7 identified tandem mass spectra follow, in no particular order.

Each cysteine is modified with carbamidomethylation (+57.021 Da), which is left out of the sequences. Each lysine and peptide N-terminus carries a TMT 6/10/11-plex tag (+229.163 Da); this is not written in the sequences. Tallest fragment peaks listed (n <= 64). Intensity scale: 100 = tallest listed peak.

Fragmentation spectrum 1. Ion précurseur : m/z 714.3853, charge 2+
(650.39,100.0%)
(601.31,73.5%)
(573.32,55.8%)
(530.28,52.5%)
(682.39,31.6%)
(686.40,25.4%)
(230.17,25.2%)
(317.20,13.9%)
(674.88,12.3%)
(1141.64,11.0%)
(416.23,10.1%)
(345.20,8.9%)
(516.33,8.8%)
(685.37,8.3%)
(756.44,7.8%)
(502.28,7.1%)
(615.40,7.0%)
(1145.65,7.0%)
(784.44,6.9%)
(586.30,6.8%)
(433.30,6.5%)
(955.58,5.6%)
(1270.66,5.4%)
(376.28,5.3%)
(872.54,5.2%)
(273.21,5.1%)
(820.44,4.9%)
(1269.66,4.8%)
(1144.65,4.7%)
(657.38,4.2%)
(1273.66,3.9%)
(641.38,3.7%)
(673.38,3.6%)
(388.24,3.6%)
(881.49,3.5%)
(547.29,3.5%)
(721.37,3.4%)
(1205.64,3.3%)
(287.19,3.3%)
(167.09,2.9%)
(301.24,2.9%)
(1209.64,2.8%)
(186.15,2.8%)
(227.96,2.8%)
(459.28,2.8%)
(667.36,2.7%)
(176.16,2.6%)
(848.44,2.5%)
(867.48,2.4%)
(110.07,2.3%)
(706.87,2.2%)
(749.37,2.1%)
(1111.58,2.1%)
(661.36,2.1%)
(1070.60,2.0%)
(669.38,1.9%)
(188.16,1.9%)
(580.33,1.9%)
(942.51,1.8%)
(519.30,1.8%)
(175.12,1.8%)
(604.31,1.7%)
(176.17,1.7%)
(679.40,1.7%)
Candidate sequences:
* DM(+15.99)GTVVM(+15.99)GK - probable, 90%
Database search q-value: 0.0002
Protein: Elongation factor 1 alpha-like factor (eRF3, P91944)
Organism: Drosophila melanogaster
Ion assignments:
- 376.28: y(1) +K
- 433.30: y(2) +G
- 580.33: y(3) +M(+15.99)
- 679.40: y(4) +V
- 345.20: b(1) +D
- 749.37: b(5)
- 848.44: b(6) +V
- 516.33: y(3)-64
- 615.40: y(4)-64
- 872.54: y(7)-64
- 586.30: b(4)-64
- 685.37: b(5)-64
- 784.44: b(6)-64
- 317.20: a(1)
- 721.37: a(5)
- 820.44: a(6)
- 682.39: precursor-64^2
- 230.17: cleaved tag

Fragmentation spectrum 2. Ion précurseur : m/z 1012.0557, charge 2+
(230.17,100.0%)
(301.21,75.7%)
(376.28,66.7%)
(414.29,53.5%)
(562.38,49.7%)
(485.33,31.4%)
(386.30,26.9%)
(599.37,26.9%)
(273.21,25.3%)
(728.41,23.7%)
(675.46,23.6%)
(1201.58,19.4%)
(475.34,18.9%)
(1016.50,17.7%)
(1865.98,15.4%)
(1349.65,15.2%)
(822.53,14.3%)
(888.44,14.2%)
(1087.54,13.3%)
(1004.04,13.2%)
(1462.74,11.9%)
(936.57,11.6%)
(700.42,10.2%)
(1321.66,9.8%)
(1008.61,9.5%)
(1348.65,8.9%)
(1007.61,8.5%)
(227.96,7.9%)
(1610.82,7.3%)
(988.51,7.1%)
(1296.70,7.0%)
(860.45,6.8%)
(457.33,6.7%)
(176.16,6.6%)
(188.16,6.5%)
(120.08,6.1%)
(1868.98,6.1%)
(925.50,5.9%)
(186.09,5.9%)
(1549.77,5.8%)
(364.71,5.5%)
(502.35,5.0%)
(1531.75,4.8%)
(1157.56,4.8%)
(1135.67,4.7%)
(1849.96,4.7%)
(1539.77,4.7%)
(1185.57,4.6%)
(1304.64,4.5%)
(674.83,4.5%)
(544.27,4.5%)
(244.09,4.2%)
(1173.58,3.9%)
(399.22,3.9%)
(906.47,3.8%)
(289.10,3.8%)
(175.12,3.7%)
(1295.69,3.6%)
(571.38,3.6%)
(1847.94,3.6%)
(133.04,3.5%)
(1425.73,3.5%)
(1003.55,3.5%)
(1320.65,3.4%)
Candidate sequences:
* AIANECQANFISVK - secure, 99%
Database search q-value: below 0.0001
Ion assignments:
- 376.28: y(1) +K
- 475.34: y(2) +V
- 562.38: y(3) +S
- 675.46: y(4) +I
- 822.53: y(5) +F
- 936.57: y(6) +N
- 1007.61: y(7) +A
- 1135.67: y(8) +Q
- 1295.69: y(9) +C
- 301.21: b(1) +A
- 414.29: b(2) +I
- 485.33: b(3) +A
- 599.37: b(4) +N
- 728.41: b(5) +E
- 888.44: b(6) +C
- 1016.50: b(7) +Q
- 1087.54: b(8) +A
- 1201.58: b(9) +N
- 1348.65: b(10) +F
- 273.21: a(1)
- 386.30: a(2)
- 457.33: a(3)
- 571.38: a(4)
- 700.42: a(5)
- 860.45: a(6)
- 988.51: a(7)
- 1173.58: a(9)
- 1320.65: a(10)
- 1003.55: precursor-17^2
- 186.09: int. AN
- 244.09: int. NE
- 289.10: int. CQ
- 120.08: F immonium
- 133.04: C(cam) immonium
- 230.17: cleaved tag
- 1008.61: y(7) 13C

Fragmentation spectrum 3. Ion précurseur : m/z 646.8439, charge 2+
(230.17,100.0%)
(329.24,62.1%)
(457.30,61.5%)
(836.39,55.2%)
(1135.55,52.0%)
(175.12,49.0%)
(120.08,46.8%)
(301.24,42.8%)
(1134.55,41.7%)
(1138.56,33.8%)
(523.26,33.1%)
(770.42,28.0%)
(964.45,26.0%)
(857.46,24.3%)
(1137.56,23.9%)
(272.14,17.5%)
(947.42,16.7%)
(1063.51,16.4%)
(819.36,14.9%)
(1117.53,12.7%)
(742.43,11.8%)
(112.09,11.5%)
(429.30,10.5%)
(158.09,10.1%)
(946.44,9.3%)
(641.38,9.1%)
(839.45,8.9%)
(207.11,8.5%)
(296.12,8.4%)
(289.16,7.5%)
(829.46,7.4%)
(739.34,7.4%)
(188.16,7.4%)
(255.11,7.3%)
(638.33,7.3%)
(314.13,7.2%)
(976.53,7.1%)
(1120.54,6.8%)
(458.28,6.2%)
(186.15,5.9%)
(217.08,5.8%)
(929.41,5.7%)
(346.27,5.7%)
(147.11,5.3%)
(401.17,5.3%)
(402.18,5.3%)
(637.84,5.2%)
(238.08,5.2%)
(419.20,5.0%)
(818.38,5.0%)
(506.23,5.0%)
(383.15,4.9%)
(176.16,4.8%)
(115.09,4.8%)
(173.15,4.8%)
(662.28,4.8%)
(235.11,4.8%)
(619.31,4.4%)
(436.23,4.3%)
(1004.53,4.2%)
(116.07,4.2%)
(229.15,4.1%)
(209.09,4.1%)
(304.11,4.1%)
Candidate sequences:
* VQPSESFNR - secure, 99%
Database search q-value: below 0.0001
Protein: Heat shock protein 83 (Gp93, Q9VAY2)
Organism: Drosophila melanogaster
Ion assignments:
- 175.12: y(1) +R
- 289.16: y(2) +N
- 436.23: y(3) +F
- 523.26: y(4) +S
- 739.34: y(6) +SE
- 836.39: y(7) +P
- 964.45: y(8) +Q
- 329.24: b(1) +V
- 457.30: b(2) +Q
- 641.38: b(4) +PS
- 770.42: b(5) +E
- 857.46: b(6) +S
- 1004.53: b(7) +F
- 158.09: y(1)-17
- 272.14: y(2)-17
- 419.20: y(3)-17
- 506.23: y(4)-17
- 818.38: y(7)-18
- 819.36: y(7)-17
- 946.44: y(8)-18
- 947.42: y(8)-17
- 839.45: b(6)-18
- 301.24: a(1)
- 429.30: a(2)
- 742.43: a(5)
- 829.46: a(6)
- 976.53: a(7)
- 637.84: precursor-18^2
- 638.33: precursor-17^2
- 207.11: int. SF-28
- 217.08: int. SE
- 235.11: int. SF
- 296.12: int. PSE-18
- 304.11: int. SES
- 314.13: int. PSE
- 401.17: int. PSES
- 662.28: int. PSESFN
- 112.09: R-17 immonium
- 120.08: F immonium
- 230.17: cleaved tag

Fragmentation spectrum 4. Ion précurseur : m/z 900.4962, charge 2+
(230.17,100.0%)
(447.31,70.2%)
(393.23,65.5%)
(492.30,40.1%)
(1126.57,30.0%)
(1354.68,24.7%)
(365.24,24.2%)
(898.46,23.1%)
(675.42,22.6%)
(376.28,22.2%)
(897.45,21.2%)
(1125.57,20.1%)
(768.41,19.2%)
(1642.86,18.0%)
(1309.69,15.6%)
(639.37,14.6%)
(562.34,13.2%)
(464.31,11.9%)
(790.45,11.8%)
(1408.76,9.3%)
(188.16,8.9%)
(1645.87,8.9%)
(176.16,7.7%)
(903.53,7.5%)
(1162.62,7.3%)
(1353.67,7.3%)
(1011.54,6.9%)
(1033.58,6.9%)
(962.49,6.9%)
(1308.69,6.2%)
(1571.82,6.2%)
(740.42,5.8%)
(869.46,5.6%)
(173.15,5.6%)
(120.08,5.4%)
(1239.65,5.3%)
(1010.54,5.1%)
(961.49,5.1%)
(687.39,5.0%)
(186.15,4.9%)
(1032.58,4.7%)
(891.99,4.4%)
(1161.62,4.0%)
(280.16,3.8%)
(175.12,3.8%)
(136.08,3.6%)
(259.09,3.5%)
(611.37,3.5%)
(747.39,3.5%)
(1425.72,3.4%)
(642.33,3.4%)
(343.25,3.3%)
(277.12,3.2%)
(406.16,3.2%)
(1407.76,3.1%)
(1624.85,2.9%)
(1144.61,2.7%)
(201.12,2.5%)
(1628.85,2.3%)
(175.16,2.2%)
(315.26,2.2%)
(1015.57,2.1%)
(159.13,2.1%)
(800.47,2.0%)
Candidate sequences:
* YVFEELDLDAK - secure, 99%
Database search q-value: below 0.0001
Protein: Putative rRNA methyltransferase (dSpb1, Q9VXK5)
Organism: Drosophila melanogaster
Ion assignments:
- 376.28: y(1) +K
- 447.31: y(2) +A
- 562.34: y(3) +D
- 675.42: y(4) +L
- 790.45: y(5) +D
- 903.53: y(6) +L
- 1032.58: y(7) +E
- 1161.62: y(8) +E
- 1308.69: y(9) +F
- 1407.76: y(10) +V
- 393.23: b(1) +Y
- 492.30: b(2) +V
- 639.37: b(3) +F
- 768.41: b(4) +E
- 897.45: b(5) +E
- 1010.54: b(6) +L
- 1125.57: b(7) +D
- 1353.67: b(9) +LD
- 365.24: a(1)
- 464.31: a(2)
- 611.37: a(3)
- 740.42: a(4)
- 869.46: a(5)
- 891.99: precursor-17^2
- 259.09: int. EE
- 277.12: int. FE
- 406.16: int. FEE
- 120.08: F immonium
- 136.08: Y immonium
- 230.17: cleaved tag
- 898.46: b(5) 13C

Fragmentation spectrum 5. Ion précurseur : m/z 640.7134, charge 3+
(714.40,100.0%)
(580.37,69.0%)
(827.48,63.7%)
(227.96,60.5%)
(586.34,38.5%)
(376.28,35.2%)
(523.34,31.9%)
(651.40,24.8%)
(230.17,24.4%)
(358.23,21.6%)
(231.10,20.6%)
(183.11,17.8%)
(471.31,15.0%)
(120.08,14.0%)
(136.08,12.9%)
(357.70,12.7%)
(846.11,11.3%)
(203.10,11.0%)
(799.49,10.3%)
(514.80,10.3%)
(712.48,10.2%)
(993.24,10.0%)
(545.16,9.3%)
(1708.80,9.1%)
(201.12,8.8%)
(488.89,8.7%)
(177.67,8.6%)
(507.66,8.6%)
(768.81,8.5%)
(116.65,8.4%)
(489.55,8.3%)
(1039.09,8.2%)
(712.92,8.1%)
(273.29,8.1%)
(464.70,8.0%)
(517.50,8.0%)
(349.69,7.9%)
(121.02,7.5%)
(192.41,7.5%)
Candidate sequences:
* QLDQLVTELAGFK - secure, 99%
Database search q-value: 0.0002
Protein: Adenylosuccinate lyase (Adsl, Q95SP9)
Organism: Drosophila melanogaster
Ion assignments:
- 376.28: y(1) +K
- 523.34: y(2) +F
- 580.37: y(3) +G
- 651.40: y(4) +A
- 358.23: b(1) +Q
- 471.31: b(2) +L
- 586.34: b(3) +D
- 714.40: b(4) +Q
- 827.48: b(5) +L
- 799.49: a(5)
- 183.11: int. VT-18
- 201.12: int. VT
- 203.10: int. TE-28
- 231.10: int. TE
- 120.08: F immonium
- 230.17: cleaved tag

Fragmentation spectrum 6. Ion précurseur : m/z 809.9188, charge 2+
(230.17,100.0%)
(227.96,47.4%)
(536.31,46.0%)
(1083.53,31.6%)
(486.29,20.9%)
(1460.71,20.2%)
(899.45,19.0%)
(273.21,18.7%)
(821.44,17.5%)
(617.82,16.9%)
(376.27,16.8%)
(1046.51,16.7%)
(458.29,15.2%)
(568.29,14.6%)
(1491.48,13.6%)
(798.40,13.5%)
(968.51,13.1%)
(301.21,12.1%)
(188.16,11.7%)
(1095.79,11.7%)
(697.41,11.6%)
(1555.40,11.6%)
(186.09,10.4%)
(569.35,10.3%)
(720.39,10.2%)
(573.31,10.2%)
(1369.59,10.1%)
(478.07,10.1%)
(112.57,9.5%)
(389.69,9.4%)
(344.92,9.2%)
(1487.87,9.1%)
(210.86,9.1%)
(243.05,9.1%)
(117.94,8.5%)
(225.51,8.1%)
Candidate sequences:
* AGQSFTFDCK - secure, 99%
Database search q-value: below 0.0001
Protein: Bent, isoform F (bt, D1YSG0)
Organism: Drosophila melanogaster
Ion assignments:
- 376.27: y(1) +K
- 536.31: y(2) +C
- 798.40: y(4) +FD
- 899.45: y(5) +T
- 1046.51: y(6) +F
- 301.21: b(1) +A
- 486.29: b(3) +GQ
- 573.31: b(4) +S
- 720.39: b(5) +F
- 821.44: b(6) +T
- 968.51: b(7) +F
- 1083.53: b(8) +D
- 273.21: a(1)
- 458.29: a(3)
- 186.09: int. GQ
- 230.17: cleaved tag

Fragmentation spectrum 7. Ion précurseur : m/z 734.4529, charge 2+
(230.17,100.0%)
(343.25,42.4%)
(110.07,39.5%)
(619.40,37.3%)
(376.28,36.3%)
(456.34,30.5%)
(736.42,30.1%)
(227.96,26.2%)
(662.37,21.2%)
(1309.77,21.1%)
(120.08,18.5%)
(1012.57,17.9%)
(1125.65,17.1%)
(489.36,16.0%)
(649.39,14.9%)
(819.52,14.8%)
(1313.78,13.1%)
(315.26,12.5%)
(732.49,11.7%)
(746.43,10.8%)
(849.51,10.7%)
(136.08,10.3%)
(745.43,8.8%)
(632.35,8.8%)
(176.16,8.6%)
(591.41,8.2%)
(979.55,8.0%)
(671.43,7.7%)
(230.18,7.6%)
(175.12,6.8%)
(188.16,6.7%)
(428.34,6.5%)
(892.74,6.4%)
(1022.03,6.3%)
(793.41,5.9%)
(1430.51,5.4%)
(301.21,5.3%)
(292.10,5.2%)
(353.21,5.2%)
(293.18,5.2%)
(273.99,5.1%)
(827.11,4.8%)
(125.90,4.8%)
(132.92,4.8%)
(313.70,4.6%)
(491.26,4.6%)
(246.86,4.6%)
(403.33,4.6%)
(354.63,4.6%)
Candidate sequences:
* LLYLSCIK - secure, 99%
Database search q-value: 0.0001
Ion assignments:
- 376.28: y(1) +K
- 489.36: y(2) +I
- 649.39: y(3) +C
- 736.42: y(4) +S
- 849.51: y(5) +L
- 1012.57: y(6) +Y
- 1125.65: y(7) +L
- 343.25: b(1) +L
- 456.34: b(2) +L
- 619.40: b(3) +Y
- 732.49: b(4) +L
- 819.52: b(5) +S
- 979.55: b(6) +C
- 315.26: a(1)
- 428.34: a(2)
- 591.41: a(3)
- 136.08: Y immonium
- 230.17: cleaved tag

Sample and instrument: Sample source (organism): Drosophila melanogaster. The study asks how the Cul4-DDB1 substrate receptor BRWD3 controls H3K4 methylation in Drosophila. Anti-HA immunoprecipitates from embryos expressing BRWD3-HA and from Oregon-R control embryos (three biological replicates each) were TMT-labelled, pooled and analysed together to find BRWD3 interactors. Digestion: trypsin. Note that the data were acquired on Orbitrap Fusion with HCD fragmentation.